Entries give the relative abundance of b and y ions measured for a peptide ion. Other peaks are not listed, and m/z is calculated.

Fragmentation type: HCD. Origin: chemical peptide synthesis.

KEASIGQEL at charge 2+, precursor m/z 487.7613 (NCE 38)
132.102 : 100.0 "y(1)"
258.145 : 20.0 "b(2)"
261.145 : 8.8 "y(2)"
265.153 : 0.6 "b(5)^2+"
293.663 : 4.4 "b(6)^2+"
329.182 : 28.1 "b(3)"
416.214 : 29.7 "b(4)"
446.225 : 0.7 "y(4)"
529.298 : 45.8 "b(5)"
586.320 : 25.1 "b(6)"
714.378 : 27.4 "b(7)"
843.421 : 8.0 "b(8)"

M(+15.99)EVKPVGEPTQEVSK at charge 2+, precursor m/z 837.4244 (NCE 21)
147.113 : 12.9 "y(1)"
234.145 : 19.3 "y(2)"
277.085 : 17.7 "b(2)"
376.154 : 79.4 "b(3)"
504.249 : 22.7 "b(4)"
671.321 : 13.9 "b(12)^2+"
699.385 : 35.3 "y(13)^2+"
700.370 : 18.1 "b(6)"
764.372 : 14.5 "b(14)^2+"
788.415 : 42.1 "y(7)"
886.434 : 31.1 "b(8)"
974.479 : 28.9 "y(9)"
1170.600 : 100.0 "y(11)"

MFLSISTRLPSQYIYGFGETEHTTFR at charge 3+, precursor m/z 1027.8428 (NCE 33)
175.119 : 25.6 "y(1)"
279.116 : 97.7 "b(2)"
322.187 : 6.2 "y(2)"
331.174 : 5.7 "y(5)^2+"
392.200 : 24.6 "b(3)"
423.235 : 13.6 "y(3)"
446.220 : 6.5 "y(7)^2+"
468.752 : 3.6 "b(8)^2+"
479.232 : 12.5 "b(4)"
510.741 : 3.1 "y(8)^2+"
524.283 : 22.0 "y(4)"
525.294 : 7.7 "b(9)^2+"
539.252 : 19.0 "y(9)^2+"
612.786 : 12.2 "y(10)^2+"
641.297 : 17.6 "y(11)^2+"
661.342 : 44.1 "y(5)"
681.366 : 6.4 "b(12)^2+"
722.828 : 15.3 "y(12)^2+"
762.898 : 10.3 "b(13)^2+"
790.384 : 17.6 "y(6)"
891.432 : 37.5 "y(7)"
936.497 : 18.3 "b(8)"
1020.474 : 15.7 "y(8)"
1049.581 : 32.6 "b(9)"
1077.496 : 67.3 "y(9)"
1202.090 : 9.5 "y(20)^2+"
1224.564 : 28.8 "y(10)"
1233.666 : 9.0 "b(11)"
1245.606 : 38.1 "y(21)^2+"
1281.586 : 100.0 "y(11)"
1302.148 : 17.9 "y(22)^2+"
1345.664 : 46.6 "y(23)^2+"
1361.725 : 25.8 "b(12)"
1380.671 : 6.4 "b(24)^2+"
1402.206 : 28.9 "y(24)^2+"
1444.649 : 79.6 "y(12)"
1475.740 : 7.2 "y(25)^2+"
1524.788 : 17.0 "b(13)"
1557.733 : 16.2 "y(13)"
1637.872 : 9.5 "b(14)"
1720.797 : 5.2 "y(14)"
1800.935 : 3.1 "b(15)"

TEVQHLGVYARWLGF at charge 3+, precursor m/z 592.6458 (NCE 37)
166.086 : 46.7 "y(1)"
223.108 : 21.4 "y(2)"
231.098 : 64.0 "b(2)"
298.145 : 0.9 "b(5)^2+"
330.166 : 8.7 "b(3)"
458.225 : 4.7 "b(4)"
595.283 : 14.6 "b(5)"
627.833 : 8.5 "b(11)^2+"
659.856 : 12.5 "y(11)^2+"
678.372 : 13.3 "y(5)"
708.367 : 7.0 "b(6)"
720.873 : 1.7 "b(12)^2+"
749.409 : 34.5 "y(6)"
765.389 : 17.8 "b(7)"
777.415 : 1.0 "b(13)^2+"
864.457 : 7.5 "b(8)"
912.473 : 56.6 "y(7)"
1011.541 : 12.7 "y(8)"
1068.562 : 100.0 "y(9)"
1181.647 : 44.6 "y(10)"
1318.705 : 13.9 "y(11)"

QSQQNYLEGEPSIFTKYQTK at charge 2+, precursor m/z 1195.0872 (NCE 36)
147.113 : 13.4 "y(1)"
216.098 : 35.8 "b(2)"
248.160 : 43.6 "y(2)"
344.156 : 61.9 "b(3)"
376.219 : 33.7 "y(3)"
472.215 : 7.7 "b(4)"
539.282 : 91.5 "y(4)"
586.258 : 7.1 "b(5)"
667.377 : 64.6 "y(5)"
768.425 : 71.2 "y(6)"
915.493 : 73.3 "y(7)"
1023.513 : 20.8 "y(17)^2+"
1028.578 : 9.1 "y(8)"
1212.662 : 100.0 "y(10)"
1398.726 : 33.4 "y(12)"
1527.769 : 22.4 "y(13)"
1640.853 : 17.5 "y(14)"

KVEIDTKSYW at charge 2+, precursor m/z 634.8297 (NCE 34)
205.097 : 100.0 "y(1)"
228.171 : 34.2 "b(2)"
357.213 : 30.3 "b(3)"
368.160 : 57.3 "y(2)"
407.737 : 1.7 "b(7)^2+"
451.253 : 12.6 "b(8)^2+"
455.193 : 4.8 "y(3)"
470.297 : 17.6 "b(4)"
532.785 : 10.5 "b(9)^2+"
583.287 : 30.6 "y(4)"
585.324 : 33.9 "b(5)"
684.335 : 35.0 "y(5)"
686.372 : 28.3 "b(6)"
799.362 : 24.3 "y(6)"
814.467 : 23.2 "b(7)"
901.499 : 14.3 "b(8)"
912.446 : 16.7 "y(7)"
1041.489 : 28.6 "y(8)"
1064.562 : 8.2 "b(9)"
1140.557 : 13.2 "y(9)"

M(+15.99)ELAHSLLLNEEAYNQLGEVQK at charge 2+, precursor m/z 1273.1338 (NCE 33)
147.113 : 14.6 "y(1)"
275.171 : 38.7 "y(2)"
277.085 : 37.6 "b(2)"
374.240 : 40.9 "y(3)"
390.169 : 48.6 "b(3)"
461.206 : 19.0 "b(4)"
503.282 : 30.6 "y(4)"
560.304 : 100.0 "y(5)"
598.265 : 38.2 "b(5)"
673.388 : 44.6 "y(6)"
685.297 : 41.8 "b(6)"
698.842 : 18.4 "b(12)^2+"
798.381 : 32.9 "b(7)"
911.466 : 50.0 "b(8)"
915.489 : 67.7 "y(8)"
1024.550 : 42.8 "b(9)"
1043.034 : 19.5 "y(18)^2+"
1078.553 : 38.7 "y(9)"
1138.593 : 41.3 "b(10)"
1149.590 : 25.0 "y(10)"
1467.715 : 16.5 "b(13)"
1521.718 : 38.4 "y(13)"
1634.802 : 39.8 "y(14)"
1747.886 : 25.5 "y(15)"

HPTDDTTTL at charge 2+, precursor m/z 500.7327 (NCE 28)
132.102 : 93.4 "y(1)"
233.150 : 100.0 "y(2)"
235.119 : 44.7 "b(2)"
334.138 : 2.4 "b(6)^2+"
334.197 : 2.4 "y(3)"
336.167 : 4.1 "b(3)"
435.245 : 5.0 "y(4)"
451.194 : 2.0 "b(4)"
566.221 : 15.6 "b(5)"
667.268 : 30.9 "b(6)"
768.316 : 52.1 "b(7)"
869.364 : 46.7 "b(8)"

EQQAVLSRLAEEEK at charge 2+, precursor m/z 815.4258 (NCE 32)
147.113 : 41.9 "y(1)"
258.108 : 45.0 "b(2)"
276.155 : 48.2 "y(2)"
386.167 : 28.1 "b(3)"
405.198 : 22.4 "y(3)"
457.204 : 31.3 "b(4)"
534.241 : 22.5 "y(4)"
537.793 : 3.6 "y(9)^2+"
556.273 : 14.9 "b(5)"
587.327 : 4.2 "y(10)^2+"
605.278 : 19.2 "y(5)"
622.846 : 9.4 "y(11)^2+"
669.357 : 7.8 "b(6)"
686.875 : 44.2 "y(12)^2+"
718.362 : 13.0 "y(6)"
750.904 : 23.9 "y(13)^2+"
756.389 : 5.9 "b(7)"
874.463 : 12.3 "y(7)"
912.490 : 14.3 "b(8)"
961.495 : 56.1 "y(8)"
1025.574 : 9.6 "b(9)"
1074.579 : 100.0 "y(9)"
1096.611 : 23.5 "b(10)"
1173.647 : 72.6 "y(10)"
1225.654 : 37.2 "b(11)"
1244.684 : 88.4 "y(11)"
1354.696 : 55.6 "b(12)"
1372.743 : 52.6 "y(12)"
1483.739 : 28.9 "b(13)"

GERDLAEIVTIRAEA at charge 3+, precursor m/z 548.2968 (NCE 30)
187.071 : 1.8 "b(2)"
330.687 : 2.7 "y(6)^2+"
380.222 : 2.3 "y(7)^2+"
386.185 : 8.0 "b(7)^2+"
442.727 : 7.2 "b(8)^2+"
446.236 : 8.2 "y(4)"
458.199 : 2.8 "b(4)"
492.261 : 2.0 "b(9)^2+"
559.320 : 24.7 "y(5)"
642.321 : 14.0 "b(6)"
660.367 : 100.0 "y(6)"
677.378 : 4.2 "b(12)^2+"
712.896 : 2.3 "b(13)^2+"
759.436 : 53.4 "y(7)"
771.363 : 86.7 "b(7)"
777.418 : 6.3 "b(14)^2+"
872.520 : 7.4 "y(8)"
884.447 : 45.2 "b(8)"
983.516 : 8.1 "b(9)"

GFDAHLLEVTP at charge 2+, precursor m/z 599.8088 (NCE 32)
116.071 : 100.0 "y(1)"
205.097 : 2.0 "b(2)"
217.118 : 31.1 "y(2)"
320.124 : 3.0 "b(3)"
377.698 : 0.4 "b(7)^2+"
391.161 : 0.8 "b(4)"
442.219 : 1.2 "b(8)^2+"
491.753 : 0.4 "b(9)^2+"
528.220 : 17.8 "b(5)"
542.277 : 4.7 "b(10)^2+"
641.304 : 33.2 "b(6)"
754.388 : 24.5 "b(7)"
883.431 : 48.6 "b(8)"
982.499 : 29.5 "b(9)"
1083.547 : 8.7 "b(10)"

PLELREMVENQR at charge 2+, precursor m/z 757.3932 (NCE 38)
175.119 : 61.3 "y(1)"
211.144 : 42.9 "b(2)"
303.178 : 14.6 "y(2)"
340.187 : 39.4 "b(3)"
369.711 : 4.9 "b(6)^2+"
417.220 : 39.3 "y(3)"
435.231 : 8.5 "b(7)^2+"
453.271 : 6.6 "b(4)"
531.261 : 10.2 "y(8)^2+"
546.263 : 16.2 "y(4)"
549.287 : 9.6 "b(9)^2+"
587.803 : 100.0 "y(9)^2+"
609.372 : 11.9 "b(5)"
645.331 : 20.7 "y(5)"
652.325 : 7.1 "y(10)^2+"
708.867 : 6.5 "y(11)^2+"
738.414 : 8.3 "b(6)"
776.372 : 29.5 "y(6)"
869.455 : 18.3 "b(7)"
905.415 : 45.1 "y(7)"
968.523 : 20.6 "b(8)"
1061.516 : 4.2 "y(8)"
1097.566 : 31.6 "b(9)"
1211.609 : 20.3 "b(10)"
1339.667 : 8.8 "b(11)"

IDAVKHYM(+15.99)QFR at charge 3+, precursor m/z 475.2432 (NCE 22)
175.119 : 0.6 "y(1)"
229.118 : 18.0 "b(2)"
300.155 : 3.8 "b(3)"
322.187 : 0.5 "y(2)"
332.692 : 0.5 "b(6)^2+"
380.676 : 4.5 "y(5)^2+"
414.224 : 0.7 "b(7)^2+"
449.205 : 4.8 "y(6)^2+"
450.246 : 1.2 "y(3)"
487.742 : 0.4 "b(8)^2+"
513.253 : 10.5 "y(7)^2+"
562.787 : 10.8 "y(8)^2+"
597.281 : 1.7 "y(4)"
598.306 : 68.7 "y(9)^2+"
625.305 : 0.4 "b(10)^2+"
655.819 : 100.0 "y(10)^2+"
664.378 : 0.6 "b(6)"
760.345 : 1.9 "y(5)"
897.404 : 3.2 "y(6)"